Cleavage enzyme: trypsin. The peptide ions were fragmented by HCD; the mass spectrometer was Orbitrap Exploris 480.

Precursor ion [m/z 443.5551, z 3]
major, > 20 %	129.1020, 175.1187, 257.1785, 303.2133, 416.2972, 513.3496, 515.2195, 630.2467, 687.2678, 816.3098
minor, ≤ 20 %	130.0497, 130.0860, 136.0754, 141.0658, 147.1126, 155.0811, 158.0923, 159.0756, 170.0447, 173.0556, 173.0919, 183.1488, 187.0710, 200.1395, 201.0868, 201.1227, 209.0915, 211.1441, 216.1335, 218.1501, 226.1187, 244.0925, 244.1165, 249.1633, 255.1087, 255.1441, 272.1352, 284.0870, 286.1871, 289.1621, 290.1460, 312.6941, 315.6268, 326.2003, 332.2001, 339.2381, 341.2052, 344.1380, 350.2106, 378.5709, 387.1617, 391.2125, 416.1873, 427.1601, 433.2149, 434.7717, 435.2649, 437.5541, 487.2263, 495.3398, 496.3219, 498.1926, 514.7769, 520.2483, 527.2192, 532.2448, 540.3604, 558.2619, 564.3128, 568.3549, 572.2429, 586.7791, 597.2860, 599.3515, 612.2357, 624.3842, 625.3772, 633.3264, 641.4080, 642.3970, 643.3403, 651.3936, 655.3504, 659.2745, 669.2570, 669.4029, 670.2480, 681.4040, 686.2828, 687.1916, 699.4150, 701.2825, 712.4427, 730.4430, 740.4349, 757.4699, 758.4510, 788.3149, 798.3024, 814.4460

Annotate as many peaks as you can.
513.35 is y(4) | 257.18 is y(4)++ | 687.27 is b(7) | 630.25 is b(6) | 175.12 is y(1) | 416.30 is y(3) | 515.22 is b(5) | 816.31 is b(8) | 303.21 is y(2) | 788.31 is a(8) | 183.15 is int PI-CO | 187.07 is int AD | 312.69 is y(5)-H2O++ | 286.19 is y(2)-NH3 | 496.32 is y(4)-NH3 | 487.23 is a(5) | 159.08 is int AD-CO | 173.06 is int DG | 699.42 is y(6) | 255.11 is b(2)-NH3 | 437.55 is precursor-H2O+++ | 350.21 is y(6)++ | 272.14 is b(2) | 211.14 is int PI | 387.16 is b(3) | 659.27 is a(7) | 200.14 is y(3)-NH3++ | 315.63 is b(6)++ | 814.45 is y(7) | 670.25 is b(7)-NH3 | 612.24 is b(6)-H2O | 624.38 is y(5)-H2O | 681.40 is y(6)-H2O | 642.40 is y(5) | 798.30 is b(8)-H2O | 339.24 is int PIK | 244.09 is int DGA | 669.26 is b(7)-H2O | 341.21 is y(6)-H2O++ | 495.34 is y(4)-H2O | 158.09 is y(1)-NH3 | 498.19 is b(5)-NH3 | 344.14 is b(7)++ | 427.16 is b(4)-NH3

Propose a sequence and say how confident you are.
  DRDGADGEPIKR: 99%